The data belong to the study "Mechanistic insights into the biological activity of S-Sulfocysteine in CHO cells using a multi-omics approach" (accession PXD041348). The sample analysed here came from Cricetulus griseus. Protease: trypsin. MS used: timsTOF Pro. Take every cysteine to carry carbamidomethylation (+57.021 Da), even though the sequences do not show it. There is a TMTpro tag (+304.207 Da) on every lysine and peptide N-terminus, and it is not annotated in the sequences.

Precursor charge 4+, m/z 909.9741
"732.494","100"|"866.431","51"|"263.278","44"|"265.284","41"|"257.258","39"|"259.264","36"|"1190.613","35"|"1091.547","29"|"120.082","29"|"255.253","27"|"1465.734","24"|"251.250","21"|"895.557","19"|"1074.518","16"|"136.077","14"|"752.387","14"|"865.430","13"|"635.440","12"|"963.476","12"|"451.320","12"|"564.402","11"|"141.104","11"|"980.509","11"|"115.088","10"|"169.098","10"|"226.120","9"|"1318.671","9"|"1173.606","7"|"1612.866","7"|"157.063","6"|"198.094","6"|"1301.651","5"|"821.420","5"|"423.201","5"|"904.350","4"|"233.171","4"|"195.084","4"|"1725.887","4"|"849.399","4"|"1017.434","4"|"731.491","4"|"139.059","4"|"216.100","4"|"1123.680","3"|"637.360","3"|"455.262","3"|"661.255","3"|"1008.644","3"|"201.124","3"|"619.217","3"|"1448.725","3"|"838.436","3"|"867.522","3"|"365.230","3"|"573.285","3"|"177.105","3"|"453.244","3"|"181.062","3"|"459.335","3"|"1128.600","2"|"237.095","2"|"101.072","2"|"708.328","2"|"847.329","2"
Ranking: {"QGFDNPQVQFFIGDLCSQQDLYPALK": "confident, 99%"}
PTMs: only the fixed ones
Calculated monoisotopic mass: 3635.8579 Da
Precursor error: +2.6 ppm
Intensity explained: 56%
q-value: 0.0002
Observed mass: 3635.867 Da
Interpreted peaks: 101.072 (immonium Q), 120.082 (immonium F), 136.077 (immonium Y), 169.098 (internal PA), 226.120 (internal PQ), 423.201 (internal QFF), 451.320 (y1), 453.244 (internal PQVQ), 564.402 (y2), 635.440 (y3), 637.360 (b3), 732.494 (y4), 752.387 (b4), 838.436 (a5), 849.399 (b5-NH3), 866.431 (b5), 895.557 (y5), 963.476 (b6), 1008.644 (y6), 1074.518 (b7-NH3), 1091.547 (b7), 1123.680 (y7), 1190.613 (b8), 1301.651 (b9-NH3), 1318.671 (b9), 1448.725 (b10-NH3), 1465.734 (b10), 1725.887 (b12)